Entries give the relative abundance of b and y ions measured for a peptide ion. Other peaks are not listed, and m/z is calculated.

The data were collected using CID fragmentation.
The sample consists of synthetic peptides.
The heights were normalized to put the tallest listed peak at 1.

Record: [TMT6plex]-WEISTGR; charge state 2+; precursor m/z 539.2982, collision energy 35
175.119 = 0.15 y1, 232.140 = 0.04 y2, 333.188 = 0.07 y3, 416.250 = 0.47 b1, 420.220 = 0.26 y4
533.304 = 1.00 y5, 545.292 = 0.83 b2, 658.376 = 0.65 b3, 662.347 = 0.62 y6, 745.408 = 0.50 b4
846.456 = 0.27 b5, 903.477 = 0.43 b6

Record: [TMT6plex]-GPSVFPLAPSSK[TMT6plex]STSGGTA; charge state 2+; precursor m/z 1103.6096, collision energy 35
471.276 = 0.16 b3, 493.225 = 0.10 y6, 570.345 = 0.44 b4, 604.820 = 0.02 y11++, 717.413 = 0.68 b5
745.407 = 0.04 y14++, 814.466 = 0.18 b6, 818.941 = 0.12 y15++, 857.501 = 0.14 b13++, 868.475 = 0.03 y16++
908.024 = 0.18 b14++, 927.550 = 0.35 b7, 937.515 = 0.15 y8, 951.540 = 0.21 b15++, 960.517 = 0.59 y18++
980.051 = 0.09 b16++, 998.587 = 0.66 b8, 1008.562 = 0.16 b17++, 1024.547 = 1.00 y9, 1059.086 = 0.47 b18++
1095.640 = 0.03 b9, 1111.579 = 0.02 y10, 1182.672 = 0.03 b10, 1208.632 = 0.79 y11, 1269.704 = 0.08 b11
1279.669 = 0.30 y12, 1392.753 = 0.05 y13, 1489.806 = 0.71 y14, 1636.874 = 0.22 y15, 1735.943 = 0.02 y16
1920.028 = 0.02 y18

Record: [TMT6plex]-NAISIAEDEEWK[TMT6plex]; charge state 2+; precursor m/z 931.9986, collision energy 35
344.213 = 0.31 b1, 376.276 = 0.29 y1, 415.250 = 0.60 b2, 528.334 = 0.69 b3, 562.355 = 0.64 y2
615.366 = 0.56 b4, 691.398 = 0.30 y3, 728.450 = 0.42 b5, 799.488 = 0.41 b6, 820.440 = 1.00 y4
935.467 = 0.02 y5, 1043.557 = 0.83 b8, 1064.510 = 0.30 y6, 1135.547 = 0.81 y7, 1172.600 = 0.20 b9
1248.631 = 0.26 y8, 1301.642 = 0.41 b10, 1335.663 = 0.94 y9, 1448.747 = 0.24 y10, 1487.722 = 0.14 b11
1519.784 = 0.14 y11

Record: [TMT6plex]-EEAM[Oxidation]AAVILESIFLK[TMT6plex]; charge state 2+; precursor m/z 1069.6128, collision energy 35
359.213 = 0.06 b1, 376.276 = 0.60 y1, 488.255 = 0.13 b2, 489.360 = 0.43 y2, 539.839 = 0.02 y7++
559.292 = 0.11 b3, 596.381 = 0.09 y8++, 636.428 = 0.28 y3, 681.434 = 0.06 y10++, 706.328 = 0.09 b4
749.512 = 0.21 y4, 777.365 = 0.09 b5, 790.470 = 0.04 y12++, 825.989 = 1.00 y13++, 836.544 = 0.32 y5
848.402 = 0.28 b6, 890.510 = 0.02 y14++, 947.471 = 0.43 b7, 965.587 = 0.34 y6, 1060.555 = 0.49 b8
1078.671 = 0.26 y7, 1173.639 = 0.13 b9, 1191.755 = 0.34 y8, 1290.823 = 0.26 y9, 1302.681 = 0.11 b10
1361.861 = 0.09 y10, 1389.713 = 0.06 b11, 1502.797 = 0.02 b12, 1649.866 = 0.04 b13, 1650.970 = 0.15 y13
1762.950 = 0.06 b14, 1780.013 = 0.09 y14

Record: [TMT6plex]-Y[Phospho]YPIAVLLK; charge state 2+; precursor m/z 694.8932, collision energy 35
236.678 = 0.01 y4++, 260.197 = 0.15 y2, 272.197 = 0.04 y5++, 328.739 = 0.03 y6++, 373.281 = 0.37 y3
377.265 = 0.47 y7++, 472.349 = 0.24 y4, 473.200 = 0.32 b1, 543.386 = 0.64 y5, 636.263 = 0.55 b2
733.316 = 0.20 b3, 753.523 = 0.13 y7, 846.400 = 0.81 b4, 916.587 = 0.09 y8, 917.437 = 1.00 b5
1016.506 = 0.96 b6, 1129.590 = 0.80 b7, 1242.674 = 0.23 b8

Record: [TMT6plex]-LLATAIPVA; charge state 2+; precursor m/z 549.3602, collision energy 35
286.176 = 0.57 y3, 399.260 = 0.02 y4, 456.338 = 0.02 b2, 527.375 = 0.02 b3, 699.460 = 0.03 b5
812.544 = 1.00 b6

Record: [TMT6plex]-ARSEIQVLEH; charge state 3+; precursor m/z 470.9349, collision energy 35
156.077 = 0.08 y1, 249.140 = 0.03 y4++, 285.119 = 0.01 y2, 337.195 = 0.02 b4++, 369.711 = 0.02 y6++
393.737 = 0.01 b5++, 398.203 = 0.02 y3, 434.232 = 0.67 y7++, 457.766 = 0.09 b6++, 497.272 = 0.01 y4
507.301 = 0.17 b7++, 563.843 = 0.15 b8++, 625.330 = 0.01 y5, 628.364 = 1.00 b9++

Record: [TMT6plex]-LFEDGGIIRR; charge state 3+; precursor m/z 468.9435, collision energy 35
175.119 = 0.17 y1, 222.656 = 0.02 y3++, 279.198 = 0.03 y4++, 307.708 = 0.02 y5++, 331.220 = 0.03 y2
336.219 = 1.00 y6++, 343.254 = 0.05 b1, 393.733 = 0.17 y7++, 444.304 = 0.11 y3, 458.254 = 0.08 y8++
490.323 = 0.05 b2, 531.788 = 0.03 y9++, 557.388 = 0.03 y4, 614.410 = 0.04 y5, 615.856 = 0.18 b9++
619.365 = 0.12 b3, 671.431 = 0.02 y6, 734.392 = 0.41 b4, 848.435 = 0.05 b6, 961.519 = 0.01 b7

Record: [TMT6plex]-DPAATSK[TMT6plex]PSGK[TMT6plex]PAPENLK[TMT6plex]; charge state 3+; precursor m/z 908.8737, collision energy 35
345.197 = 0.24 b1, 376.276 = 0.18 y1, 489.360 = 0.06 y2, 499.298 = 0.04 y7++, 513.287 = 0.06 b3
565.335 = 0.10 b7++, 584.324 = 0.04 b4, 603.403 = 0.06 y3, 613.861 = 0.02 b8++, 657.377 = 0.06 b9++
677.927 = 0.08 y8++, 685.372 = 0.02 b5, 685.888 = 0.02 b10++, 706.437 = 0.04 y9++, 749.953 = 0.02 y10++
798.480 = 0.22 y11++, 829.498 = 0.30 y5, 864.517 = 0.76 b11++, 900.535 = 0.16 y6, 948.562 = 0.16 b13++
997.588 = 0.36 y7, 1020.625 = 0.16 y13++, 1061.609 = 0.14 b15++, 1071.148 = 0.12 y14++, 1106.667 = 0.10 y15++
1118.631 = 0.04 b16++, 1129.662 = 0.06 b7, 1142.186 = 0.04 y16++, 1175.173 = 0.06 b17++, 1190.712 = 1.00 y17++
1226.714 = 0.04 b8, 1313.747 = 0.04 b9, 1354.846 = 0.04 y8, 1370.768 = 0.04 b10, 1411.867 = 0.02 y9
1595.952 = 0.08 y11

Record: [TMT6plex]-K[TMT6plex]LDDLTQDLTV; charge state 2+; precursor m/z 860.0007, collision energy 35
522.329 = 0.02 b5++, 572.853 = 0.03 b6++, 587.428 = 0.02 b1, 636.882 = 0.04 b7++, 694.395 = 1.00 b8++
700.512 = 0.01 b2, 750.937 = 0.53 b9++, 789.435 = 0.01 y7, 801.461 = 0.41 b10++, 815.539 = 0.10 b3
930.566 = 0.08 b4, 1043.650 = 0.03 b5, 1144.698 = 0.02 b6, 1272.756 = 0.01 b7, 1387.783 = 0.01 b8